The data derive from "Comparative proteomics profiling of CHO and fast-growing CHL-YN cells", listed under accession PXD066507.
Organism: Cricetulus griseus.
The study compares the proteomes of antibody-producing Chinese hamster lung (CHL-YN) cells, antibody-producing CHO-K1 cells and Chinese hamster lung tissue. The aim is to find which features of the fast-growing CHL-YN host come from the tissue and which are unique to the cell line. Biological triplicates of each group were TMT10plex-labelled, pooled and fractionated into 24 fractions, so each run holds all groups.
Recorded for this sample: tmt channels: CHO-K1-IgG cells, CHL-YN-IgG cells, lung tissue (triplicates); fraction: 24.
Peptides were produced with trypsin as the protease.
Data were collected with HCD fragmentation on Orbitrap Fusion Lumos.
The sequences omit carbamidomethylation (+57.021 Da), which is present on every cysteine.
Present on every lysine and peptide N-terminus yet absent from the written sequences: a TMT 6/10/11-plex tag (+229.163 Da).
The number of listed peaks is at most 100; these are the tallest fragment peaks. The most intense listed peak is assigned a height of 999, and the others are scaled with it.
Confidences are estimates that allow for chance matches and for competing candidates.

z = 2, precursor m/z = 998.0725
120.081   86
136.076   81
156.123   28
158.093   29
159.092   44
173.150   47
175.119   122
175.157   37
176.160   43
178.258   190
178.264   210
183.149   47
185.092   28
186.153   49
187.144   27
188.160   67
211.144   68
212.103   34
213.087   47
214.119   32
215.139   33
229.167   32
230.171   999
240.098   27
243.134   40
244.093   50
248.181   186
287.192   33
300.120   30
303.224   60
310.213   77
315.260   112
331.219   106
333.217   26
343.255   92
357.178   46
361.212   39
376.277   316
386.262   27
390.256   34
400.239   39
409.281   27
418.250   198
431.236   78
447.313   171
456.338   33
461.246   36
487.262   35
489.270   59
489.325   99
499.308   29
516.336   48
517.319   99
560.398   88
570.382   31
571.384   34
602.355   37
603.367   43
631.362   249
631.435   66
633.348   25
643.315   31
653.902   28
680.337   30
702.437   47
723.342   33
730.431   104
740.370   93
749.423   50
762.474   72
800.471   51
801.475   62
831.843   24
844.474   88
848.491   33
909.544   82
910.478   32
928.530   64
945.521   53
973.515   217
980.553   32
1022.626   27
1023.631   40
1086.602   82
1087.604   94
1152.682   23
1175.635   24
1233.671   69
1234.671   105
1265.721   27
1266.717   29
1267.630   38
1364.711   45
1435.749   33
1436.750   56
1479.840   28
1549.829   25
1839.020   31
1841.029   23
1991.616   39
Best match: TSVNVNEIFMAIAK
Conf.: near certain
Mods: only the fixed ones
Intensity explained: 54%
Bond coverage: 13 of 13
Protein: small monomeric GTPase (Rab5a, G3H8L7)
Residues: 166-179
Protein's organism: Cricetulus griseus
Neutral mass: 1994.130 Da
Explained peaks:
120.08	immonium F
230.17	intact tag
303.22	a1
331.22	b1
357.18	int(NEI)
376.28	y1
390.26	a2
400.24	b2-H2O
418.25	b2
447.31	y2
489.33	a3
499.31	b3-H2O
517.32	b3
560.40	y3
603.37	a4
631.36	b4
631.44	y4
702.44	a5
730.43	b5
762.47	y5
844.47	b6
909.54	y6
945.52	a7
973.52	b7
1022.63	y7
1086.60	b8
1087.60	b8 isotope
1233.67	b9
1234.67	b9 isotope
1265.72	y9
1266.72	y9 isotope
1364.71	b10
1435.75	b11
1436.75	b11 isotope